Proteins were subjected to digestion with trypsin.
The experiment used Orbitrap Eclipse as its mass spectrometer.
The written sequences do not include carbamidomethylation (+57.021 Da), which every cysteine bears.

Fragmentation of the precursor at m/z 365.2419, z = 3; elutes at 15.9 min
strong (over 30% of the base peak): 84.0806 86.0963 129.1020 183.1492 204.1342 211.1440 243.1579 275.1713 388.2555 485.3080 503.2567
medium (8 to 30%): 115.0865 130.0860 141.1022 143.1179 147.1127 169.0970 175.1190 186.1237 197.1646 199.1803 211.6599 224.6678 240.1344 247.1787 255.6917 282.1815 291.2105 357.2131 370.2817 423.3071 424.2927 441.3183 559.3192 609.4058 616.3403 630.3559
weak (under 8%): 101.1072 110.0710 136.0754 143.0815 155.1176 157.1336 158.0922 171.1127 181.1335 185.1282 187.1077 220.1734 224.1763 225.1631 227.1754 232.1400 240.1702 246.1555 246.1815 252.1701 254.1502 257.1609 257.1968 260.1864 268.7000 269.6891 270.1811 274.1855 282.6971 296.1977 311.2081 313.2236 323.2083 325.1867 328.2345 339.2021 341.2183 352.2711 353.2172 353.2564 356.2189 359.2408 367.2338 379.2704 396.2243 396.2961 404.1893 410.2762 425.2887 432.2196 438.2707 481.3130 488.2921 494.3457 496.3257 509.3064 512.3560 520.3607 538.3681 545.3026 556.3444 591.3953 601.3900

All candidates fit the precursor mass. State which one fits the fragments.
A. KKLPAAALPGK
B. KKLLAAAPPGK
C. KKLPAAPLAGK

KKLPAAPLAGK, candidate C. The counts of b and y ions that match are 11 for A, 6 for B and 14 for C.

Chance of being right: 98%
Peak annotations: y1 at 147.1127 | y2 at 204.1342 | y3 at 275.1713 | y4 at 388.2555 | y5 at 485.3080 | y5++ at 243.1579 | y6 at 556.3444 | b2 at 257.1968 | b2++ at 129.1020 | b3 at 370.2817 | b5 at 538.3681 | b5++ at 269.6891 | b6 at 609.4058 | b8++ at 410.2762 | y1-NH3 at 130.0860 | y2-H2O at 186.1237 | y2-NH3 at 187.1077 | y3-H2O at 257.1609 | b2-NH3 at 240.1702 | b3-H2O at 352.2711 | b3-NH3 at 353.2564 | b4-H2O++ at 225.1631 | b5-H2O at 520.3607 | b6-H2O at 591.3953 | a1 at 101.1072 | precursor-H2O+++ at 359.2408 | int(PAA) at 240.1344 | int(LPA) at 282.1815 | int(PLAG) at 339.2021 | int(LPAA) at 353.2172 | K-NH3 immonium at 84.0806 | L/I immonium at 86.0963